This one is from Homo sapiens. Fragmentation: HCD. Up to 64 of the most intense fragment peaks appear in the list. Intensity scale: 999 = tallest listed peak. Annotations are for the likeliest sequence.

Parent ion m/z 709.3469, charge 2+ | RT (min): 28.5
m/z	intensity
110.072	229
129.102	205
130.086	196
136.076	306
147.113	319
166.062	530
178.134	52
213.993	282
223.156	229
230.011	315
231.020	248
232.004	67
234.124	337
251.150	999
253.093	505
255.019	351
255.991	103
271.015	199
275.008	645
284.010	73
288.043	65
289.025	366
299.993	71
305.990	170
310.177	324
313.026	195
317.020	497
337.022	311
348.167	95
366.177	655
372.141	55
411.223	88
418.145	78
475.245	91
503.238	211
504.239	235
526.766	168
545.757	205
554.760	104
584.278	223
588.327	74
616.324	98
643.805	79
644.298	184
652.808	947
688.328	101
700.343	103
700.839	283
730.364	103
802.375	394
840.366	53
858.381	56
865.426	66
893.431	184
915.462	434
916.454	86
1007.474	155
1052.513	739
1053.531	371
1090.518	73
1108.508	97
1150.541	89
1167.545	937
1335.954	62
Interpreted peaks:
mz,ion
147.113,y1
310.177,y2
411.223,y3
688.328,y5
802.375,y6
915.462,y7
1052.513,y8
526.766,y8^2+
1167.545,y9
584.278,y9^2+
652.808,y10^2+
251.150,b2
366.177,b3
503.238,b4
616.324,b5
730.364,b6
893.431,b7
1007.474,b8
504.239,b8^2+
1108.508,b9
554.760,b9^2+
129.102,y1-H2O
130.086,y1-NH3
643.805,y10-H2O^2+
644.298,y10-NH3^2+
348.167,b3-H2O
1090.518,b9-H2O
545.757,b9-H2O^2+
223.156,a2
475.245,a4
588.327,a5
700.343,precursor-H2O^2+
700.839,precursor-NH3^2+
253.093,int HD
110.072,imm H
136.076,imm Y
Suggested sequence: IHDHINYNTYK [firm, 99%]
Precursor error: +0.4 ppm | Bonds covered: 10 of 10 | From protein: Leucine-rich repeat-containing protein 4 (LRRC4, Q9HBW1) | Position in protein: 601-611 | Taxon: Homo sapiens